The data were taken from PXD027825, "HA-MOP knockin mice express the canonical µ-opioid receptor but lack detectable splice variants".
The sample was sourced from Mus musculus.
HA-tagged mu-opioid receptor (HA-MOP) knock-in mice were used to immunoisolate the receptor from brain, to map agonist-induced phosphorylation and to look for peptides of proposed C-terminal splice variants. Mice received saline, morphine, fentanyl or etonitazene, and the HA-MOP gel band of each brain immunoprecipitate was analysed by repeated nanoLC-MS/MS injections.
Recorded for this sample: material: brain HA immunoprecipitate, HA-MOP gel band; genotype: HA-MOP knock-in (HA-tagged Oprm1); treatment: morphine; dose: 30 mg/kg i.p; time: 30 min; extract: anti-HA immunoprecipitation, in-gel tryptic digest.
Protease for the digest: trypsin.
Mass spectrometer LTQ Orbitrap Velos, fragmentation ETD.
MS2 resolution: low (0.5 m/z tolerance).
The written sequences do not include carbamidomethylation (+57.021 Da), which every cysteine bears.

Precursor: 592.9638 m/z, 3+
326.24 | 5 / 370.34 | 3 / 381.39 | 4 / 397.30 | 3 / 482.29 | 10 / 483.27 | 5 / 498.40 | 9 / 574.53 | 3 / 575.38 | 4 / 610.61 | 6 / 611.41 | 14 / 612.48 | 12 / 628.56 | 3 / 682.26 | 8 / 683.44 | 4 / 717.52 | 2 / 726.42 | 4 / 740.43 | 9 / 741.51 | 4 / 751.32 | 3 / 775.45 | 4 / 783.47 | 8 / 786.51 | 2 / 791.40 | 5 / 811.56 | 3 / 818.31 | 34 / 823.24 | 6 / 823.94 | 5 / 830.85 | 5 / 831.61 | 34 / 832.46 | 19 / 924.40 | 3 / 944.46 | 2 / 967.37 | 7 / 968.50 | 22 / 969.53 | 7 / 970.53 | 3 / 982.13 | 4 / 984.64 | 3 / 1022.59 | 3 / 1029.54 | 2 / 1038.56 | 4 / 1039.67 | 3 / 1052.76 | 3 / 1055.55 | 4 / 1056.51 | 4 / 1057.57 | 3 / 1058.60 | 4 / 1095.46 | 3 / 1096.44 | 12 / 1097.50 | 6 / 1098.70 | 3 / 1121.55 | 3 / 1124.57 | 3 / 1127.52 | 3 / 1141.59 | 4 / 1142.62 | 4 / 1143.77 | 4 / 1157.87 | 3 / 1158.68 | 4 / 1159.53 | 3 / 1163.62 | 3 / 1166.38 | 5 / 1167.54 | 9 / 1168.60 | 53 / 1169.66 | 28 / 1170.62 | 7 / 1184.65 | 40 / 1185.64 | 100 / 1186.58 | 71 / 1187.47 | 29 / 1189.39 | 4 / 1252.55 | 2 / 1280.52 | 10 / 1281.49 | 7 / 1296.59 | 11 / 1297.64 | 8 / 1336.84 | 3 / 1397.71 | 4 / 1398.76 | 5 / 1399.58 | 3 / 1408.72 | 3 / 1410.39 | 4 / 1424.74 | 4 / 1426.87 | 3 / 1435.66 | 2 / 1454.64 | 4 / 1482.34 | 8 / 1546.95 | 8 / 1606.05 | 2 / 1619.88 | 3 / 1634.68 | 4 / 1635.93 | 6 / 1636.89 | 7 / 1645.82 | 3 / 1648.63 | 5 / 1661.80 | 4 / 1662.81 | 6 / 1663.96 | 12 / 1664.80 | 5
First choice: TNHQLENLEAETAPLP
Est. probability: 0.90
Other possibilities: none close
Modifications: none | Calculated monoisotopic mass: 1775.8690 Da | Share of listed intensity explained: 12% | Bond coverage: 6 of 15 | Organism: Mus musculus | Residues whose order the peaks leave open: T1-H3, L5-E6, L8-E9, A10-E11, T12-P16
Identified fragments:
| m/z | ion |
|---|---|
| 482.29 | z5 |
| 498.40 | c4 or y5 |
| 611.41 | z6 or c5 |
| 682.26 | z7 |
| 740.43 | c6 |
| 924.40 | z9 |
| 1038.56 | z10 |
| 1096.44 | c9 |
| 1167.54 | c10 or z11 |
| 1280.52 | z12 |
| 1296.59 | c11 |
| 1408.72 | z13 |